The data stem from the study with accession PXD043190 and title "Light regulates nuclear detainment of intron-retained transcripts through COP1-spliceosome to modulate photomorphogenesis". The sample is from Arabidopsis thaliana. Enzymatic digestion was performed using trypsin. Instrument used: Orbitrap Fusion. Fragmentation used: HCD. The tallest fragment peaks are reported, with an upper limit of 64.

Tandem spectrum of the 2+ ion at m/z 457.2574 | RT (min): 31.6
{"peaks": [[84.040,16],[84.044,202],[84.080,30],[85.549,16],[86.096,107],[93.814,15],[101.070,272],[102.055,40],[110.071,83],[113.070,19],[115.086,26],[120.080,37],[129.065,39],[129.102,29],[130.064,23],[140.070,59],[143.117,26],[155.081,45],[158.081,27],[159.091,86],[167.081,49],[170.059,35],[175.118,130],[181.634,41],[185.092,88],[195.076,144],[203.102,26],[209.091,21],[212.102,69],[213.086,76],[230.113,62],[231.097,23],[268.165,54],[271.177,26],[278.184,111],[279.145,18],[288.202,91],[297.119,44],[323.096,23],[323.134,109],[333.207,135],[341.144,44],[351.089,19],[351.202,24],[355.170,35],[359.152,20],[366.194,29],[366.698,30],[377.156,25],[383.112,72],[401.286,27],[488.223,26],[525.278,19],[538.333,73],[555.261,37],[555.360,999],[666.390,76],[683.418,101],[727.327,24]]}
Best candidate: ETQPGLLR
Certainty: 0.98
Modified residues: none; Molecular formula: C39H68N12O13; Monoisotopic mass: 912.5029 Da; Precursor error: -2.9 ppm; Matched intensity: 63%; Bonds covered: 5 of 7; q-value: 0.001
Labelled peaks: 175.118 (y(1)) | 288.202 (y(2)) | 401.286 (y(3)) | 555.360 (y(5)) | 278.184 (y(5)++) | 683.418 (y(6)) | 231.097 (b(2)) | 359.152 (b(3)) | 271.177 (y(2)-NH3) | 538.333 (y(5)-NH3) | 666.390 (y(6)-NH3) | 213.086 (b(2)-H2O) | 341.144 (b(3)-H2O) | 102.055 (a(1)) | 203.102 (a(2)) | 155.081 (int(PG)) | 212.102 (int(TQ-H2O)) | 230.113 (int(TQ)) | 268.165 (int(PGL)) | 84.044 (imm E-H2O) | 86.096 (imm L/I) | 101.070 (imm Q)